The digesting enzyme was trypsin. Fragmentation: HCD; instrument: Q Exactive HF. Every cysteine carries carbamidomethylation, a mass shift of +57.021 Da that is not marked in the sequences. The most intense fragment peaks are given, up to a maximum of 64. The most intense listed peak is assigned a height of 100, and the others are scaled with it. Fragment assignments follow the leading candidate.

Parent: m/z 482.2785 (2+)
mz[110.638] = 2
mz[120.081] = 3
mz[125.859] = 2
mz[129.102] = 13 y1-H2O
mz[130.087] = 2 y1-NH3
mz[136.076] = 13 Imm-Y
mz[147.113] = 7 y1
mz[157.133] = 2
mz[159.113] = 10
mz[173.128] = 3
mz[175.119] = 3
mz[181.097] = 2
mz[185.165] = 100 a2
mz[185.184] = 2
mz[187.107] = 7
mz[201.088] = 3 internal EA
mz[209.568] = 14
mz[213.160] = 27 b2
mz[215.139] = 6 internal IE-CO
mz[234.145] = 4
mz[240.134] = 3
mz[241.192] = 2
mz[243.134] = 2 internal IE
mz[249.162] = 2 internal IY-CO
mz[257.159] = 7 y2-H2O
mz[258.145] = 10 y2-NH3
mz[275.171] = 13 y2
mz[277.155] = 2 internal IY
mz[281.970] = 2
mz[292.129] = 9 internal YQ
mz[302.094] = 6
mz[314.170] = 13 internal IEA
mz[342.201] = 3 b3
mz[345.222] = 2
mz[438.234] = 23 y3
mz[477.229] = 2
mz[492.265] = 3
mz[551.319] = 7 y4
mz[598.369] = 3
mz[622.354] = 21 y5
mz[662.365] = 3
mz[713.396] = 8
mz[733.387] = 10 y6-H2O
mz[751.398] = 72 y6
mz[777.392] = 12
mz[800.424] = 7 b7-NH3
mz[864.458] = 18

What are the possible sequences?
{"VIEAIYQK": "99%"}

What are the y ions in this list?
y1, y2, y3, y4, y5 and y6.

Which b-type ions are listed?
b2 and b3.

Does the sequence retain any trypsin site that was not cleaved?
There are none.

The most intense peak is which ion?
Ion: a2. m/z: 185.165. Corresponds to the first 2 residues (VI), charge 1+, minus CO.